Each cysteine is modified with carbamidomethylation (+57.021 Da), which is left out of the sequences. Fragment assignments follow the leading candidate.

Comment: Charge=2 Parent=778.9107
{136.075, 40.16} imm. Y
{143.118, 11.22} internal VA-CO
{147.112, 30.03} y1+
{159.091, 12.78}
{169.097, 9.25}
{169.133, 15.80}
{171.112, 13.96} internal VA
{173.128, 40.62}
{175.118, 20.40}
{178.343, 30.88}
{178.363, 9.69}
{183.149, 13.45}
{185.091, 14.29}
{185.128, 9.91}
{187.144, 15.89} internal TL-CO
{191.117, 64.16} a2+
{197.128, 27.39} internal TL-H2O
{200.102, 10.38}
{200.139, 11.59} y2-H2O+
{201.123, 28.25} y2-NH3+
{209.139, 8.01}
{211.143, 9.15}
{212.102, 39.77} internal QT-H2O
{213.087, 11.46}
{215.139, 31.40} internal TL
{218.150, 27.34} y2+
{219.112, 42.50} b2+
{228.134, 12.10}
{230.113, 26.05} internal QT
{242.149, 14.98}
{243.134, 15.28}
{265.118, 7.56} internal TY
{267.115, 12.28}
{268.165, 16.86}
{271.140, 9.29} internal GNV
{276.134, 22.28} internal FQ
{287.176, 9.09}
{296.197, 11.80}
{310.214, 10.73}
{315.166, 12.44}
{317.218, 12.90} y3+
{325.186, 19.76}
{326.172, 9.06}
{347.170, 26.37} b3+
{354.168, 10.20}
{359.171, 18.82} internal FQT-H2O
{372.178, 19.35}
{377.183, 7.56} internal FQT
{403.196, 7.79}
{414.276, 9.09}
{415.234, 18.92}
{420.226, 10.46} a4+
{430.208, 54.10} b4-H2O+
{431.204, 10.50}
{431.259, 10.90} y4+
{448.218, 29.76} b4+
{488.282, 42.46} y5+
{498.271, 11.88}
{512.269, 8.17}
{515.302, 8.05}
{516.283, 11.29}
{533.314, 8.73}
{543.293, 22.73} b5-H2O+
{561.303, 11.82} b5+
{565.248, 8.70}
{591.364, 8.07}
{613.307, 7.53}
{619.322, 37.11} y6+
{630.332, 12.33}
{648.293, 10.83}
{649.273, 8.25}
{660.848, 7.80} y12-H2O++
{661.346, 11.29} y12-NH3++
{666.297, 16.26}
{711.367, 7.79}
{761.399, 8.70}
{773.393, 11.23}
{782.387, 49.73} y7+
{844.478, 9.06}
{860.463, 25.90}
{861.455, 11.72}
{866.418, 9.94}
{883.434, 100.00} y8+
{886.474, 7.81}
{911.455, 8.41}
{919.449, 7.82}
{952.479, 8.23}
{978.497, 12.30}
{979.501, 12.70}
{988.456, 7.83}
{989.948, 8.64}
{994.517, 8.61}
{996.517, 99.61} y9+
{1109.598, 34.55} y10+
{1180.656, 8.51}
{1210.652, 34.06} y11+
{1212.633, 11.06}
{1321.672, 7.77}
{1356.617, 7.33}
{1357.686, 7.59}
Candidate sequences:
  AFQTLLTYMGNVAK (confidence 99%)
Modified residues: none
Chemical formula: C71H113N17O20S
Precursor error: -0.0 ppm
Bond coverage: 12 of 13
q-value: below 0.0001
Measured neutral mass: 1555.807 Da

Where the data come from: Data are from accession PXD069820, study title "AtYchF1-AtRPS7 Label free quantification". Sample from Arabidopsis thaliana. The sample: material: whole seedlings; time: 11 days old. Proteins were digested with trypsin. The spectra come from Orbitrap Fusion Lumos, and fragmentation was by HCD.